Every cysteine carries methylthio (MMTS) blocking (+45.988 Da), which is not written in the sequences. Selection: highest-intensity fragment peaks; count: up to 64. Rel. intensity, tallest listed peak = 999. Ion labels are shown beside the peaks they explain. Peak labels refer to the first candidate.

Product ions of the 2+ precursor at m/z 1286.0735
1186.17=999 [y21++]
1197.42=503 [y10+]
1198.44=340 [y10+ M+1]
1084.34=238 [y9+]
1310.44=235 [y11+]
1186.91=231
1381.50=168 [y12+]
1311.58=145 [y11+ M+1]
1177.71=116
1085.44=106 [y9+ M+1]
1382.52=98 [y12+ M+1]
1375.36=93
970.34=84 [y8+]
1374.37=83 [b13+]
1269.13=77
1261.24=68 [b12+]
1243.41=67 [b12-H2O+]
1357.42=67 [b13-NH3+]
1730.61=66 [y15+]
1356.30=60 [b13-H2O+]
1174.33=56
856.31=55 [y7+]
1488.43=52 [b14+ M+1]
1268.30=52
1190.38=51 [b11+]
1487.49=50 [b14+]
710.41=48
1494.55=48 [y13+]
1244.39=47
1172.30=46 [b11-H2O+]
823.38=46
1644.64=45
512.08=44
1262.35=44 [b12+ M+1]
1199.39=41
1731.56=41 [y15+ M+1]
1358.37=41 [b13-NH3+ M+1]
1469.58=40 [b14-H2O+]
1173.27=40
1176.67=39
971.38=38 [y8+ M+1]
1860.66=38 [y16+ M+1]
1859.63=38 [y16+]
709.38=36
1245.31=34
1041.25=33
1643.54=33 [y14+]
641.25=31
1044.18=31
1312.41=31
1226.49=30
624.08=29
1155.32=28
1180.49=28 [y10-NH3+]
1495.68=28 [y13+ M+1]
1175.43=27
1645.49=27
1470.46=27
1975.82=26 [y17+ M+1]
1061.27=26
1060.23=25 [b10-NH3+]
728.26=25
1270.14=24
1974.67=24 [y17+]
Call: EAPQGNDESCLAILNNFYQDGVK [0.99]
PTMs: only the fixed ones; Precursor mass error: -3.6 ppm; Bond coverage: 12 of 22; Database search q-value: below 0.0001; Protein: C-type lectin domain-containing protein (BEMITA_LOCUS12155, A0A9P0AMA2); Order taken from the database: E1-A2, P3-N6, F17-K23

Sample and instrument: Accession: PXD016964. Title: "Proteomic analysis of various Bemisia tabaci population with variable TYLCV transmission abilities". Sample from Bemisia tabaci. Whole-body proteomes of nine laboratory-reared whitefly populations from two cryptic species (MEAM1 and MED) differing in their ability to transmit Tomato yellow leaf curl virus were compared. The aim was to find insect and bacterial symbiont proteins associated with efficient virus transmission, with three biological and three technical replicates per population. Sample details: material: whole adult insects; medium: cotton seedlings. Digestion was done with trypsin. Instrument for these spectra: LTQ Orbitrap Velos. MS2 resolution: low (0.5 m/z tolerance).